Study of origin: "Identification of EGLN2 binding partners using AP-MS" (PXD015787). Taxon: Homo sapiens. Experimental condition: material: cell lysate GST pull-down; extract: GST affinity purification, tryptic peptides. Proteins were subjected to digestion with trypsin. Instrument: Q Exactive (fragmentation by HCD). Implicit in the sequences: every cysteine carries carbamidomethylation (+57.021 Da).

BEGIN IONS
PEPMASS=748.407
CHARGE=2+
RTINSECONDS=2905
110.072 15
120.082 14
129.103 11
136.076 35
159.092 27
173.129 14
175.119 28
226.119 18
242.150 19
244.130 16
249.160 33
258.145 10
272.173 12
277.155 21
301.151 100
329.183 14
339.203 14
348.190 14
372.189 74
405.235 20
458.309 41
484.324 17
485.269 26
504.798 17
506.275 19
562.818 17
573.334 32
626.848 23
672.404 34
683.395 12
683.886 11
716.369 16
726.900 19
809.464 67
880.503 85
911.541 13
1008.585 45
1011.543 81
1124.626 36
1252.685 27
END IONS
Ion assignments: 110.072 [immonium H]; 175.119 [y1]; 226.119 [b2-H2O]; 242.150 [IGA internal]; 244.130 [b2]; 301.151 [b3]; 372.189 [b4]; 405.235 [y7^2]; 458.309 [y4]; 485.269 [b5]; 506.275 [y9^2]; 562.818 [y10^2]; 573.334 [y5]; 626.848 [y12^2]; 672.404 [y6]; 683.395 [y13^2]; 809.464 [y7]; 880.503 [y8]; 1011.543 [y9]; 1124.626 [y10]; 1252.685 [y12]
Ranked matches:
1. [Carbamyl]-SIGALMAHVDAVIR (high)
Share of listed intensity explained: 69% | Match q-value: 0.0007 | From protein: Prolyl hydroxylase EGLN2 (EGLN2, Q96KS0) | Residues: 252-265 | Observed mass: 1494.799 Da | Residues whose order the peaks leave open: A11-I13